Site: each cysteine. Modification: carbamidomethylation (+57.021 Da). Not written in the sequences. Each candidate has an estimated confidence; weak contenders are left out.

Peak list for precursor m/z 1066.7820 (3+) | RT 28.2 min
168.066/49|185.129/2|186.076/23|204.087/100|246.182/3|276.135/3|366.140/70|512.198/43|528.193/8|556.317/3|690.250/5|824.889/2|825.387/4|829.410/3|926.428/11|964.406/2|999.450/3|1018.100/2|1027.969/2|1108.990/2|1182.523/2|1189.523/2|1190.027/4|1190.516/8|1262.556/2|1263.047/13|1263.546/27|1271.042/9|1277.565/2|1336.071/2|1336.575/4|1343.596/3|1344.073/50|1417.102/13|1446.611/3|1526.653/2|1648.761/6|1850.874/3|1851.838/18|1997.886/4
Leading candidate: LAFQNMNGSEYFVK plus an N-glycan near 1550 Da; its composition is open, taking the precursor as the M+1 isotope peak
Match probability: 90%
Other possibilities: n/a
Fragment annotation:
ion	m/z
HexNAc-2H2O	168.066
b2	185.129
HexNAc-H2O	186.076
HexNAc	204.087
y2	246.182
internal FQ	276.135
HexHexNAc	366.140
HexHexNAcFuc	512.198
Hex2HexNAc	528.193
y4	556.317
y7	829.410
y8-NH3	926.428
Y4(2+)	1189.523
Y4(2+) 13C	1190.027
y12-NH3	1446.611
Y1	1850.874

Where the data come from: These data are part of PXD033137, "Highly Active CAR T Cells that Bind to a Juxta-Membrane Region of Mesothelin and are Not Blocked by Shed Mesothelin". The biological source of the sample is Homo sapiens. Digestion of the proteins employed trypsin. Tandem mass spectra were obtained on Orbitrap Fusion.